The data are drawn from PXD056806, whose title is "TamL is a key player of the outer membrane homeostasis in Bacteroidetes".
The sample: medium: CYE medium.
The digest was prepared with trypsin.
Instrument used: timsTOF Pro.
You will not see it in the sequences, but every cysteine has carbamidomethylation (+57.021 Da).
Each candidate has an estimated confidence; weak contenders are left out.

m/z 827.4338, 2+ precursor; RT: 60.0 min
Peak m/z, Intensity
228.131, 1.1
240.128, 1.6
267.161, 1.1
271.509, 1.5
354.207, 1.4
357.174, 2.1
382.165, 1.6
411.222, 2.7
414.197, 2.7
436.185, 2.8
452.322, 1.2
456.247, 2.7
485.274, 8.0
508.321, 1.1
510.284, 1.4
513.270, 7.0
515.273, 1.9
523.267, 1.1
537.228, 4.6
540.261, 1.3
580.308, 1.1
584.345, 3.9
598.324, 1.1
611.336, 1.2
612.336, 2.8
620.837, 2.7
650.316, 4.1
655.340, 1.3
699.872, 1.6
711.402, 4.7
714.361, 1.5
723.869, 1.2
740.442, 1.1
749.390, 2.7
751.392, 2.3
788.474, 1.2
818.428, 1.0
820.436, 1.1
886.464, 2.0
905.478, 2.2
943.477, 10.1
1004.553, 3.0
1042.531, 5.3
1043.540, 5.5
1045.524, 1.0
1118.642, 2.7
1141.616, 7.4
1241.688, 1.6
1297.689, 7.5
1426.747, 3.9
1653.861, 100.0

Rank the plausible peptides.
GGLEGVVVGHVLTCEK, very strong

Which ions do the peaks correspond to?
228.131 (b3+); 357.174 (b4+); 414.197 (b5+); 436.185 (y3+); 485.274 (a6+); 513.270 (b6+); 537.228 (y4+); 612.336 (b7+); 620.837 (y11++); 650.316 (y5+); 711.402 (b8+); 749.390 (y6+); 818.428 (precursor-H2O++); 905.478 (b10+); 943.477 (y8+); 1004.553 (b11+); 1042.531 (y9+); 1043.540 (y9+ isotope); 1141.616 (y10+); 1297.689 (y12+); 1426.747 (y13+); 1653.861 (precursor+)

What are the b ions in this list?
b3, b4, b5, b6, b7, b8, b10 and b11.

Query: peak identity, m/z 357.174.
m/z 357.174 is identified as b4+, representing the first 4 residues (GGLE), charge 1+.